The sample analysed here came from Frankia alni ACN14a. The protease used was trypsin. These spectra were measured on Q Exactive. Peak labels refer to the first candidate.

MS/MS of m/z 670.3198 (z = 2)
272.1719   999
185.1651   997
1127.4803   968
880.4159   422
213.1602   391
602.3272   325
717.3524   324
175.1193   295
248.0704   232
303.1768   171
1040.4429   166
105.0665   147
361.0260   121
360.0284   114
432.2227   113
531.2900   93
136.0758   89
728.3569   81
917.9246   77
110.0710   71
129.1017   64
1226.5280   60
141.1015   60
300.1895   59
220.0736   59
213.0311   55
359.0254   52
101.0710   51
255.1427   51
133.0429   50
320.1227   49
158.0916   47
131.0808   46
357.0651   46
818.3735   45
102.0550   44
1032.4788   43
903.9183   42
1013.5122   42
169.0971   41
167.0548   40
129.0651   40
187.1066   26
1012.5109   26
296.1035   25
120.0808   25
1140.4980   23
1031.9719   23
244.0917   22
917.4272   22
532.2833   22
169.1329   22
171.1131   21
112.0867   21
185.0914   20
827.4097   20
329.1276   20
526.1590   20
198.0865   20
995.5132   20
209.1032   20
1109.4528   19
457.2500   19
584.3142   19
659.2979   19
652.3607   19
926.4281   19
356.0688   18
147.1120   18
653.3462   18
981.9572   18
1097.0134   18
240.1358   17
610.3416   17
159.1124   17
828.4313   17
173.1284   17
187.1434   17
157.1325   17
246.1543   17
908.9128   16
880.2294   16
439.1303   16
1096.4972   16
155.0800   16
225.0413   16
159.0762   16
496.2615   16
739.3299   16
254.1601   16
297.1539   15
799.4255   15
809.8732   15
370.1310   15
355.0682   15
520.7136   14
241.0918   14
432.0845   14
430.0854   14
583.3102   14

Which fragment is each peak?
* 101.0710 = int. GA-CO
* 102.0550 = immonium E
* 112.0867 = immonium R-NH3
* 129.0651 = int. GA
* 133.0429 = immonium C(cam)
* 136.0758 = immonium Y
* 158.0916 = y1-NH3
* 159.1124 = int. VS-CO
* 169.0971 = int. VS-H2O
* 171.1131 = int. AV
* 175.1193 = y1
* 185.1651 = a2
* 187.1066 = int. VS
* 213.1602 = b2
* 220.0736 = int. SC(cam)-CO
* 246.1543 = y2
* 248.0704 = int. SC(cam)
* 300.1895 = b3
* 303.1768 = y3
* 432.2227 = y4
* 439.1303 = int. C(cam)YD
* 526.1590 = int. SC(cam)YD
* 531.2900 = y5
* 584.3142 = y6-H2O
* 602.3272 = y6
* 717.3524 = y7
* 880.4159 = y8
* 1040.4429 = y9
* 1109.4528 = y10-H2O
* 1127.4803 = y10
* 1226.5280 = y11

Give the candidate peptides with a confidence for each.
IVSC(cam)YDAVEGAR
Posterior probability: 99%

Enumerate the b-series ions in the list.
b2 and b3.

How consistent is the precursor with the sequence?
That is an error of +0.9 ppm, since the calculated m/z is 670.3192.

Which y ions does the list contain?
y1, y2, y3, y4, y5, y6, y7, y8, y9, y10 and y11.

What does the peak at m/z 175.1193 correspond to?
Ion y1 is the peak at m/z 175.1193: the last residue (R), charge 1+.